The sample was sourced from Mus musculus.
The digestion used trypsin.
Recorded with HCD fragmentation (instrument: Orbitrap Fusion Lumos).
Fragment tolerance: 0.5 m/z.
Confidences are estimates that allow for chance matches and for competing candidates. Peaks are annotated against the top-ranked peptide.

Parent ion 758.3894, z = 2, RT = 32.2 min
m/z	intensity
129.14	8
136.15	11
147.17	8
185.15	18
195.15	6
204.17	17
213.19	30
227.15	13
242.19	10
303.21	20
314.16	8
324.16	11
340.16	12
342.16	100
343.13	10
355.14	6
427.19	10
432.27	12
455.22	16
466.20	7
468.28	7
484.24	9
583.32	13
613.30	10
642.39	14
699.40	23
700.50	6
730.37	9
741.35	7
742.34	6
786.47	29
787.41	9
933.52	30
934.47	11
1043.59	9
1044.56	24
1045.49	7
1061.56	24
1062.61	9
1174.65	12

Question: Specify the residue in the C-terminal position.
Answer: K = lysine.

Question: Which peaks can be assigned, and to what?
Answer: y1 at 147.17 | y2 at 204.17 | y3 at 303.21 | y4 at 432.27 | y6 at 642.39 | y7 at 699.40 | y8 at 786.47 | y9 at 933.52 | y10 at 1061.56 | y11 at 1174.65 | b2 at 213.19 | b3 at 342.16 | b4 at 455.22 | b5 at 583.32 | b6 at 730.37 | y1-H2O at 129.14 | y10-H2O at 1043.59 | y10-NH3 at 1044.56 | b2-H2O at 195.15 | b3-H2O at 324.16 | a2 at 185.15 | a3 at 314.16 | a4 at 427.19 | y7 13C at 700.50 | y8 13C at 787.41 | y9 13C at 934.47 | y10-NH3 13C at 1045.49 | y10 13C at 1062.61

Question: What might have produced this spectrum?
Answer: DPEIQFSGPLEVGK
Certainty: high, 99%
Close rivals: nothing close

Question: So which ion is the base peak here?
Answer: Assignment for m/z 342.16: b3, i.e. the first 3 residues (DPE), charge 1+.

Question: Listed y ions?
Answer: y1, y2, y3, y4, y6, y7, y8, y9, y10 and y11.

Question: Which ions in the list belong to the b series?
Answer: b2, b3, b4, b5 and b6.